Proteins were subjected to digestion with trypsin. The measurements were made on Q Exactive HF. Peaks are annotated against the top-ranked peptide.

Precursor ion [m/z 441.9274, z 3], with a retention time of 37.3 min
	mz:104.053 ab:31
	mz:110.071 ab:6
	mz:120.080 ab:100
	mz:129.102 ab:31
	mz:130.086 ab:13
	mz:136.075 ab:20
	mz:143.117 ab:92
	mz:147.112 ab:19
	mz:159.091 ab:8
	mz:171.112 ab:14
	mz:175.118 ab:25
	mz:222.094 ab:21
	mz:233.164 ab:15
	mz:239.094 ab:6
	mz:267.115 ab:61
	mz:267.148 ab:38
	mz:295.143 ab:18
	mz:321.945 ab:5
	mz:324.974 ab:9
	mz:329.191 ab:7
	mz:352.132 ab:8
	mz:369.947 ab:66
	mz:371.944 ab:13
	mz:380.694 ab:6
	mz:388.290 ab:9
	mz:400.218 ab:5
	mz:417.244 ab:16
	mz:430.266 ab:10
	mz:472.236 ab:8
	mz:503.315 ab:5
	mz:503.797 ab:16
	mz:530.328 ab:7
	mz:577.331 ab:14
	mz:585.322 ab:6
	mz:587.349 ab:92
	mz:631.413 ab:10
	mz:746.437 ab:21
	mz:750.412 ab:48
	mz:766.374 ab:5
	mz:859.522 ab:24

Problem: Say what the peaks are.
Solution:
* 147.112 = y1
* 388.290 = y3
* 503.315 = y4
* 631.413 = y5
* 746.437 = y6
* 859.522 = y7
* 430.266 = y7 2+
* 503.797 = y8 2+
* 577.331 = y9 2+
* 171.112 = b2
* 129.102 = y1-H2O
* 130.086 = y1-NH3
* 143.117 = a2
* 472.236 = int. IDKD
* 120.080 = imm(F)

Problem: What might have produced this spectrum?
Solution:
#1 GLFFIDKDLKK (prob. 99%)
Probably co-isolated: MYGILER (2+), giving y1 175.118, b3 352.132, y3 417.244, y4 530.328, y5 587.349, y6 750.412